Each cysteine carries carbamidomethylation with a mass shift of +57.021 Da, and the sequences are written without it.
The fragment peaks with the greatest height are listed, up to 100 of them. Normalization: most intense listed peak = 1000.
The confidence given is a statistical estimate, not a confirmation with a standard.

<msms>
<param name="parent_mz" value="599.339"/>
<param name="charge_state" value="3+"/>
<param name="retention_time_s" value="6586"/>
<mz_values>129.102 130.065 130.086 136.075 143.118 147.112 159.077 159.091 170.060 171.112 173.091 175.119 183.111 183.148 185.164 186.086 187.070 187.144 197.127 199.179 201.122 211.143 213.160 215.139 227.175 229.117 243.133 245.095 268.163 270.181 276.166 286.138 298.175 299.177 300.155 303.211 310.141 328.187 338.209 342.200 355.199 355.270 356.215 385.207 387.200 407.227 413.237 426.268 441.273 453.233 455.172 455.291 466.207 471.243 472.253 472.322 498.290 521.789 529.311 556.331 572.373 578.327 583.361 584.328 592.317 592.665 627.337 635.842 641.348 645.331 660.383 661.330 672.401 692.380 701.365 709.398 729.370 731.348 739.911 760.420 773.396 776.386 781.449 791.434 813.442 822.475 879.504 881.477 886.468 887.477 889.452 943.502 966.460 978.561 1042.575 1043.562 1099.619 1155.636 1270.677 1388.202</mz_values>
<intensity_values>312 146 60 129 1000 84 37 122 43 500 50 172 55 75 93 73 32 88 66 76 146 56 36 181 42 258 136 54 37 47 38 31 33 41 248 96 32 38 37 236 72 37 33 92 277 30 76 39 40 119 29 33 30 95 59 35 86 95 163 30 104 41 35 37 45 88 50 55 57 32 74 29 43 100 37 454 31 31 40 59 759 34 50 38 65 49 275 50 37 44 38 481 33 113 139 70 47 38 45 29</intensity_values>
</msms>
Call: AVELLDLVGIPM[+15.9949]PEKR 0.99
Mods: oxidation on M12
Molecular formula: C80H138N20O24S
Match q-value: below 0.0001
Source protein: Oligopeptide ABC transporter ATP-binding protein (BATR1942_03365, A0ABM5LUV5)
Protein positions: 133-148
Observed mass: 1794.995 Da
Peaks accounted for:
143.118	a2
171.112	b2
175.119	y1
183.148	int IP-28
185.164	int LV-28
199.179	int LL-28
201.122	int VE-28
211.143	int IP
213.160	int LV
215.139	int EL-28
227.175	int LL
229.117	int VE
243.133	int EL
245.095	int PM[+15.9949]
268.163	int GIP
270.181	int LVG
300.155	b3
303.211	y2
328.187	int DLV
342.200	int VEL
355.199	y6-64^2
356.215	int ELL
385.207	int DLVG
387.200	y6^2
413.237	b4
471.243	int ELLD
472.253	y8^2
521.789	y9^2
529.311	y4
578.327	y10^2
627.337	y11-17^2
635.842	y11^2
641.348	b6
660.383	y12-64^2
692.380	y12^2
709.398	y6-64
739.911	y13-18^2
773.396	y6
781.449	y14-64^2
813.442	y14^2
822.475	y7-64
879.504	y8-64
886.468	y7
943.502	y8
1042.575	y9
1155.636	y10
1270.677	y11

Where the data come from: Sample species: Bacillus atrophaeus ATCC 9372. Conditions of this sample: strain: ATCC 9372; material: spores; extract: SDS-PAGE single band, trypsin digest. The digest was prepared with trypsin. Spectrometer: Q Exactive HF.